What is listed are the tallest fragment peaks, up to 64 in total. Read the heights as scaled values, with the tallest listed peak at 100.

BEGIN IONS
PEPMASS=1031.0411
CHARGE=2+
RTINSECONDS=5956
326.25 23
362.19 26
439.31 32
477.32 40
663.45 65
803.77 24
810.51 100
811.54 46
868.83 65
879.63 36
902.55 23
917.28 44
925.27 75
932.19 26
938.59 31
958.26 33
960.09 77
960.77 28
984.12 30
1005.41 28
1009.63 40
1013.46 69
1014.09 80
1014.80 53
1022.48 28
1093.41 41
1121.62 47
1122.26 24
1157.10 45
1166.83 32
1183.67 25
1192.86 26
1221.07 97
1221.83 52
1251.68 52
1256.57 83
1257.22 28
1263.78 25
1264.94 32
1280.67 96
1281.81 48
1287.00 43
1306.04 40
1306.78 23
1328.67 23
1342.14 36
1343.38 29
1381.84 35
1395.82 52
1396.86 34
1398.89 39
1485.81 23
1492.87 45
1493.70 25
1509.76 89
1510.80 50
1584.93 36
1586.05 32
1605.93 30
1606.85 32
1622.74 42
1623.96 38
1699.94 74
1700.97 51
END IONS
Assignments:
* 362.19 = y3
* 477.32 = y4
* 663.45 = y5
* 810.51 = y6
* 938.59 = y7
* 1166.83 = y9
* 1280.67 = y10
* 1395.82 = y11
* 1509.76 = y12
* 1622.74 = y13
* 868.83 = y14++
* 925.27 = y15++
* 326.25 = b3
* 439.31 = b4
* 1009.63 = b9
* 1251.68 = b11
* 1398.89 = b12
* 1584.93 = b13
* 1699.94 = b14
* 958.26 = b16++
* 1263.78 = y10-NH3
* 811.54 = y6 M+1
* 1281.81 = y10 M+1
* 1396.86 = y11 M+1
* 1510.80 = y12 M+1
* 1586.05 = b13 M+1
* 1700.97 = b14 M+1
Candidates, best first:
1. IVLLLNDNNNKFWDNTK: 99%
Mods: none
Formula: C93H145N25O28
Calculated mass: 2060.0691 Da
Mass error: -0.7 ppm
Matched intensity: 48%
Backbone bonds with an ion: 14 of 16
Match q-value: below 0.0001
Species: Staphylococcus aureus
Precursor neutral mass: 2060.068 Da
Residues the ladder does not order: I1-V2, N15-T16

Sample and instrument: The origin of the sample is Staphylococcus aureus subsp. aureus str. Newman. Sample details: strain: Newman; material: cells; medium: chemically defined medium without methionine; treatment: methionine addition after methionine deprivation; dose: 10 mM methionine; time: 240 min after methionine addition; method: Orbitrap Elite, label-free. The proteins underwent trypsin digestion. The technique used to fragment the peptides was CID. Expect fragment mass errors of up to 0.5 m/z.